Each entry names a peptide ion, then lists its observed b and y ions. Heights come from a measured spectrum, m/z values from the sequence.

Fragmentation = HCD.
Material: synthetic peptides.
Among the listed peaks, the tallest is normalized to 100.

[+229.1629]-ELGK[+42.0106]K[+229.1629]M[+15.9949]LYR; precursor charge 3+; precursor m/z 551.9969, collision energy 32
175.119 100 y1
338.182 5 y2
350.216 7 b4++
359.213 26 b1
451.266 5 y3
472.297 10 b2
528.845 65 b5++
591.847 8 y7++
602.362 37 b6++
648.389 15 y8++
658.904 33 b7++
699.424 5 b4
740.436 33 b8++

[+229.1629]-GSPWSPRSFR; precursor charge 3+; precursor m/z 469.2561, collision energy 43
175.119 28 y1
287.192 12 b1
322.187 5 y2
331.690 7 y5++
374.224 100 b2
409.219 13 y3
468.246 2 y7++
471.276 2 b3
499.274 3 b7++
516.772 11 y8++
542.790 2 b8++
560.288 3 y9++
616.325 4 b9++
657.356 8 b4
662.373 2 y5
744.388 3 b5
749.405 2 y6

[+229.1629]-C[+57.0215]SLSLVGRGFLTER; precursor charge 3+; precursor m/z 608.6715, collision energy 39
175.119 100 y1
304.162 7 y2
390.201 14 b1
405.209 7 y3
477.233 18 b2
518.293 11 y4
551.816 11 b8++
590.317 18 b3
653.861 14 b10++
665.362 4 y5
674.391 4 y12++
677.349 43 b4
710.403 11 b11++
717.907 7 y13++
722.383 25 y6
760.926 7 b12++
790.433 25 b5
825.448 14 b13++
889.501 4 b6

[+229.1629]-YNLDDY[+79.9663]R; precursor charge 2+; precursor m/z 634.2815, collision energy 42
175.119 62 y1
393.234 32 b1
418.149 100 y2
507.276 43 b2
533.176 55 y3
620.361 12 b3
648.203 9 y4
735.387 27 b4
761.287 10 y5
850.414 39 b5
875.329 10 y6

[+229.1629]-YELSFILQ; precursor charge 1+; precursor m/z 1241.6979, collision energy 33
260.160 5 y2
393.234 28 b1
522.276 99 b2
635.360 63 b3
722.392 100 b4
869.461 93 b5
982.545 78 b6